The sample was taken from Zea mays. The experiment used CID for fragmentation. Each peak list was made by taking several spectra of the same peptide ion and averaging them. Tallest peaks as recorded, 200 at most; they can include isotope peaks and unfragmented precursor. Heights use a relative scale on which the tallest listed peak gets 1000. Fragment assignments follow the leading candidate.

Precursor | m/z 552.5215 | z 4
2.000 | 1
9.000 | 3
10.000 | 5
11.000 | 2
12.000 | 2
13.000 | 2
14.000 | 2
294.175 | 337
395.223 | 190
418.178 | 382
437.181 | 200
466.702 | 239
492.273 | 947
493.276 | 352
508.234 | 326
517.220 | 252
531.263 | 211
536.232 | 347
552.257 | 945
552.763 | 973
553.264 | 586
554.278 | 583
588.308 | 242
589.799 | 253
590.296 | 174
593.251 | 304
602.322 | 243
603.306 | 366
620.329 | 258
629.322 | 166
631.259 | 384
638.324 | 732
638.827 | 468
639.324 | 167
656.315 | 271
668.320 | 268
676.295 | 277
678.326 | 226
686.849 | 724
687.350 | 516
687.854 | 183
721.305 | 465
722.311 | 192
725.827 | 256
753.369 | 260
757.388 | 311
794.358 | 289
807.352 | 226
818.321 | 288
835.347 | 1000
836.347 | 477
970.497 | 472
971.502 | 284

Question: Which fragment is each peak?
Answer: 294.175 [y2], 395.223 [y3], 418.178 [b8++], 437.181 [HGQN internal], 466.702 [b9++], 492.273 [y4], 493.276 [y4 M+1], 508.234 [a5], 536.232 [b5], 554.278 [y10++], 589.799 [y11++], 590.296 [y11++ M+1], 593.251 [b6], 602.322 [y5-H2O], 603.306 [y5-NH3], 620.329 [y5], 629.322 [y12-H2O++], 638.324 [y12++], 638.827 [y12++ M+1], 639.324 [y12++ M+2], 668.320 [y19+++], 676.295 [b14++], 686.849 [y13++], 687.350 [y13++ M+1], 687.854 [y13++ M+2], 721.305 [b7], 722.311 [b7 M+1], 725.827 [b15++], 757.388 [y6], 794.358 [b16++], 807.352 [a8], 818.321 [b8-NH3], 835.347 [b8], 836.347 [b8 M+1], 970.497 [y9], 971.502 [y9 M+1]

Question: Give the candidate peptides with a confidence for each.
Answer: GFGHHGQNPPAHGGVHQPTFK
Confidence: very strong

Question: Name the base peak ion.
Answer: That peak, m/z 835.347, is b8: the first 8 residues (GFGHHGQN), charge 1+.

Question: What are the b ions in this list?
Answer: b5, b6, b7, b8, b9, b14, b15 and b16.